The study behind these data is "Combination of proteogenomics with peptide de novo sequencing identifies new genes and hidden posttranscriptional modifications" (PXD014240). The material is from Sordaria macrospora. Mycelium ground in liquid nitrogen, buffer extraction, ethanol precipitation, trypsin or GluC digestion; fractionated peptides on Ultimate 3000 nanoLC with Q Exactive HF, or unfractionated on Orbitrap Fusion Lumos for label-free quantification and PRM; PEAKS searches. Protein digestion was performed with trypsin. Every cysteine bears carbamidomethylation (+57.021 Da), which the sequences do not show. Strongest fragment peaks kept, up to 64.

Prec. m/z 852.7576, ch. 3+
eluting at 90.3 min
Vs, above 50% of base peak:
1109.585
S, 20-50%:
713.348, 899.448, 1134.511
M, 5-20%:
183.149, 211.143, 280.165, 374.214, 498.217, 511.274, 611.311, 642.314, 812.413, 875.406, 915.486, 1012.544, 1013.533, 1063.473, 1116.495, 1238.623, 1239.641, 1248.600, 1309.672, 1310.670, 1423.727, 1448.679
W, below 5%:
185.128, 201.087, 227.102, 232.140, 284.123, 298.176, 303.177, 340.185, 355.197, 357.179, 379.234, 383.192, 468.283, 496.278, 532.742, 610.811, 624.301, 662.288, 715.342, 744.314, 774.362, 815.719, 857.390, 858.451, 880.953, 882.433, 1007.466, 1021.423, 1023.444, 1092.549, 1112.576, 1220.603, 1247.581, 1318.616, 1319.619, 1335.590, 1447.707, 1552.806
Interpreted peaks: {"a2": 183.149, "internal-AL": 185.128, "internal-AE": 201.087, "b2": 211.143, "internal-PE": 227.102, "y2": 232.140, "internal-PLS-H2O": 280.165, "internal-PEG": 284.123, "internal-PLS": 298.176, "y3": 303.177, "b3": 340.185, "y7^2": 357.179, "y4": 374.214, "internal-PEGV": 383.192, "a5": 468.283, "b5": 496.278, "internal-PEGVD": 498.217, "y5": 511.274, "y12-H2O^2": 610.811, "b6": 611.311, "y6": 642.314, "y7": 713.348, "b7": 774.362, "y8": 812.413, "b8-H2O": 857.390, "b8": 875.406, "y9-NH3": 882.433, "y9": 899.448, "y10": 1012.544, "b10": 1063.473, "y11-NH3": 1092.549, "y11": 1109.585, "b11-H2O": 1116.495, "b11": 1134.511, "y12-H2O": 1220.603, "y12": 1238.623, "b12": 1247.581, "y13": 1309.672, "b13": 1318.616, "b13 13C": 1319.619}
Call: LPEGVDYTMGALAEPLSVAMHAAGR
Reliability: high
Could also be: n/a
PTMs: none | Molecular formula: C111H178N30O35S2 | Calculated monoisotopic mass: 2555.2512 Da | Error: -0.1 ppm | Cleavages seen: 20 of 24 | Organism: Sordaria macrospora | Neutral mass: 2555.251 Da | Order not fixed by the main ion series: L1-P2, G4-V5, M9-G10, G24-R25